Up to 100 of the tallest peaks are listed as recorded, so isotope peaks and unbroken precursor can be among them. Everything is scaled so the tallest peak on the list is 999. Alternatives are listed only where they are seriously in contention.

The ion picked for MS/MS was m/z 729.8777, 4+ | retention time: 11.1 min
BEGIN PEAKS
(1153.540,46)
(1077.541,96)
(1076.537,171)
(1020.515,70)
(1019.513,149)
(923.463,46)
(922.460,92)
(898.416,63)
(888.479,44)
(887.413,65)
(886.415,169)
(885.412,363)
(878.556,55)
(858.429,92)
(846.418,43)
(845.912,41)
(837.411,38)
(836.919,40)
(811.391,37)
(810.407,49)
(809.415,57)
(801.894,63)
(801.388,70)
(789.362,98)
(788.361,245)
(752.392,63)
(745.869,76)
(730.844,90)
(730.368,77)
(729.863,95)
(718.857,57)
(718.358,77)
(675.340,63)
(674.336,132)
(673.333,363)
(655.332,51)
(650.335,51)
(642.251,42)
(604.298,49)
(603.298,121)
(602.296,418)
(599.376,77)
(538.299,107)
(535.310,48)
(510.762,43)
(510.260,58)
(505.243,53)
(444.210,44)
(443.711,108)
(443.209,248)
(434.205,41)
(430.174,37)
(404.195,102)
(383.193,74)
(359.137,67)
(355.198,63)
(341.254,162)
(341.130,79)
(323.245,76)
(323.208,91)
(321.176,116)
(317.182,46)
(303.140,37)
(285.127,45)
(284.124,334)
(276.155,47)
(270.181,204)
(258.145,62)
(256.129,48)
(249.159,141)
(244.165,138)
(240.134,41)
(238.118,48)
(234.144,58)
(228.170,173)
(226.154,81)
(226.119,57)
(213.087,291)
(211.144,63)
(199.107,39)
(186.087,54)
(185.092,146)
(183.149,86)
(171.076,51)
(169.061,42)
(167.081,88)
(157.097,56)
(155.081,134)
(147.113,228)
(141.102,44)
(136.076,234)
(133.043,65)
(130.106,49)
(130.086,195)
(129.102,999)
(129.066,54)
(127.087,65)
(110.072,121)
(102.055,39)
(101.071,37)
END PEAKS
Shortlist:
  VKLPPKSQPPEKTEESPSAPDAPTC[+57.0215]PK as its M+1 isotope - 90%
Taxon: Homo sapiens
Measured neutral mass: 2915.482 Da (M+1 peak)
Order not fixed by the main ion series: V1-K2, P4-S16, P17-A19
Peaks accounted for:
y1: 147.113
y2: 244.165
y3: 404.195
y4: 505.243
y5: 602.296
y6: 673.333
y7: 788.361
y8: 885.412
y8 2+: 443.209
b2: 228.170
b3: 341.254
b16 2+: 888.479
y1-H2O: 129.102
y1-NH3: 130.086
y2-H2O: 226.154
y8-H2O 2+: 434.205
b2-NH3: 211.144
b3-H2O: 323.245
int(PSA-H2O): 238.118
int(PSA): 256.129
int(APD): 284.124
int(PPK): 323.208
int(PTC[+57.0215]-H2O): 341.130
int(PEK): 355.198
int(PTC[+57.0215]): 359.137
int(APTC[+57.0215]): 430.174
int(PPKSQ): 538.299
int(PDAPTC[+57.0215]): 642.251
Q immonium: 101.071
E immonium: 102.055
C(cam) immonium: 133.043
y1-H2O iso1: 130.106
int(APD) iso1: 285.127
y8 2+ iso1: 443.711
y8 2+ iso2: 444.210
y5 iso1: 603.298
y5 iso2: 604.298
y6 iso1: 674.336
y6 iso2: 675.340
y7 iso1: 789.362
y8 iso1: 886.415
y8 iso2: 887.413

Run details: This sample is of Homo sapiens origin. Proteome profiling of primary human endothelial cells and fibroblasts stimulated with interleukin 1-beta, fractionated into secreted, cytoplasmic and nuclear proteins, to define cell type-specific inflammatory signatures. This dataset holds the secreted proteins (supernatant) of untreated dermal fibroblasts, in three biological replicates, each injected twice. Sample details: strain: normal human dermal fibroblasts (primary); material: cell culture supernatant (secreted proteins); treatment: untreated control; method: label-free DDA, Q Exactive. The protein sample was treated with trypsin for digestion. Fragmentation technique: HCD.